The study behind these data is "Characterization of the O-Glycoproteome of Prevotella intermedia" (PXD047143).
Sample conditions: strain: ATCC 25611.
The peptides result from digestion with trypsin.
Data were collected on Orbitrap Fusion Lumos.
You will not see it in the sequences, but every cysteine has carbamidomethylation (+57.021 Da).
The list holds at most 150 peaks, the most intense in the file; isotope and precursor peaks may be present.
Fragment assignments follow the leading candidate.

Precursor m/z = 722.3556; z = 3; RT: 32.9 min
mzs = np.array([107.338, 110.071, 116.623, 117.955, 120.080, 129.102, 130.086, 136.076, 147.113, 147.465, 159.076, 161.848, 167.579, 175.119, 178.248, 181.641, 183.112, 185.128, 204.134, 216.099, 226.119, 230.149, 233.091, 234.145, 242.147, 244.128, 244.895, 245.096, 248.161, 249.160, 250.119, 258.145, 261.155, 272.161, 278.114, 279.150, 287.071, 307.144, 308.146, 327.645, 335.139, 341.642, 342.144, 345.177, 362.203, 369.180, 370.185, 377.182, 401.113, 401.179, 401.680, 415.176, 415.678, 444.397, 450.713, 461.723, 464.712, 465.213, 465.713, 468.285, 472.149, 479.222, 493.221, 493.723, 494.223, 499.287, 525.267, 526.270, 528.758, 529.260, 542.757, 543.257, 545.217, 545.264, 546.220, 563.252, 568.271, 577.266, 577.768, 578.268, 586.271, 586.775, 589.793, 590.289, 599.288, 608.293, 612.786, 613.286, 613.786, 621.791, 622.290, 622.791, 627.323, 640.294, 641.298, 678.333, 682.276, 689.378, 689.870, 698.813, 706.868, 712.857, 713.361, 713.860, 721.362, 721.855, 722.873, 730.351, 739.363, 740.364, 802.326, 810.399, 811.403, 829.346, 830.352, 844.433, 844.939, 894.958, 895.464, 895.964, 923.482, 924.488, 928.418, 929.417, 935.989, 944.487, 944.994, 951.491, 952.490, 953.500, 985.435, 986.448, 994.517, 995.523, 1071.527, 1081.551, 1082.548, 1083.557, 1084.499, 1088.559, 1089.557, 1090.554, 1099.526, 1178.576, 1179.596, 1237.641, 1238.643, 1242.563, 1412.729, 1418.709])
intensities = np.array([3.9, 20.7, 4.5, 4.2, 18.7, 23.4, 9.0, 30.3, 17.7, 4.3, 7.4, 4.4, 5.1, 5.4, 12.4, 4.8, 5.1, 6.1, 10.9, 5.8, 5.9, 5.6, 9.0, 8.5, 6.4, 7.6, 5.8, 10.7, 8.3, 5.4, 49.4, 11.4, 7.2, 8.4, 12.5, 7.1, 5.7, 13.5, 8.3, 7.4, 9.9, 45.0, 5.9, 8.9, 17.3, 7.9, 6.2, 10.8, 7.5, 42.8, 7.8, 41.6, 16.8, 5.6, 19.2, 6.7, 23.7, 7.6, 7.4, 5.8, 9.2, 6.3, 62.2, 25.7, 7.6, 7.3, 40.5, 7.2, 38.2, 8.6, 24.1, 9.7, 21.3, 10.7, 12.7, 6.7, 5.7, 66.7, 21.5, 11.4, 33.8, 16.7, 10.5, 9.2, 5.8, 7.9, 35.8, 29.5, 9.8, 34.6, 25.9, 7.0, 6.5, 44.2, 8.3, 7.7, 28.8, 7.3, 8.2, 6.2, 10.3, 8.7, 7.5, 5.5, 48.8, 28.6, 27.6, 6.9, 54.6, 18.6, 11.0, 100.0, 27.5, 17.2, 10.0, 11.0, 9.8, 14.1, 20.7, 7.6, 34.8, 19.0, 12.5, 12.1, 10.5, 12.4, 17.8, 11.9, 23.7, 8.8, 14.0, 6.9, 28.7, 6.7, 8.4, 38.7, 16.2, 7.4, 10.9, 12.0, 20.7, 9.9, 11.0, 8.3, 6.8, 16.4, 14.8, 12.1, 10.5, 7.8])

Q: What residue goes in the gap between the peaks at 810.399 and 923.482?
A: The gap comes to 113.083. The residue that fits is leucine or isoleucine (L/I), residue mass 113.084.

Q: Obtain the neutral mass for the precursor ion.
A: Mass (neutral) 2164.045 Da, computed as (m/z − 1.00728) × 3.

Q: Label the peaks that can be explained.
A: 810.40: y7 | 577.27: b10-H2O++ | 493.22: b8++ | 739.36: y6 | 250.12: internal YN-CO | 341.64: b5++ | 640.29: y5 | 415.18: b6++ | 525.27: y4 | 1081.55: y10 | 612.79: b11-H2O++ | 923.48: y8 | 621.79: b11++ | 586.27: b10++ | 136.08: Y immonium | 613.29: b11-H2O++ iso1 | 682.28: b5 | 994.52: y9 | 811.40: y7 iso1 | 622.29: b11++ iso1 | 493.72: b8++ iso1 | 542.76: b9++ | 464.71: b7++ | 129.10: y1-H2O | 577.77: b10-H2O++ iso1 | 545.22: b4 | 110.07: H immonium | 924.49: y8 iso1 | 120.08: F immonium | 740.36: y6 iso1 | 147.11: y1 | 362.20: y3 | 829.35: b6 | 415.68: b6++ iso1 | 586.78: b10++ iso1 | 1237.64: y12 | 1082.55: y10 iso1 | 1238.64: y12 iso1 | 985.44: b8 | 546.22: b4 iso1 | 278.11: internal YN | 928.42: b7 | 929.42: b7 iso1 | 1242.56: b11 | 578.27: b10-H2O++ iso2 | 258.15: internal VSA | 1084.50: b9 | 245.10: b2 | 830.35: b6 iso1 | 613.79: b11-H2O++ iso2 | 543.26: b9++ iso1 | 130.09: y1-NH3 | 345.18: y3-NH3 | 272.16: internal SAL | 248.16: y2 | 1178.58: b11-CH4SO | 641.30: y5 iso1 | 678.33: b12++ | 244.13: internal GVS | 465.21: b7++ iso1 | 494.22: b8++ iso2 | 465.71: b7++ iso2 | 1083.56: y10 iso2 | 159.08: internal SA | 526.27: y4 iso1 | 622.79: b11++ iso2 | 995.52: y9 iso1 | 185.13: internal AL | 226.12: internal GVS-H2O | 342.14: b5++ iso1 | 216.10: internal NT | 230.15: y2-H2O

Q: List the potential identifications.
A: PM[Oxidation]YHHFVGVSALAVDYNTK
Assignment confidence: good, 95%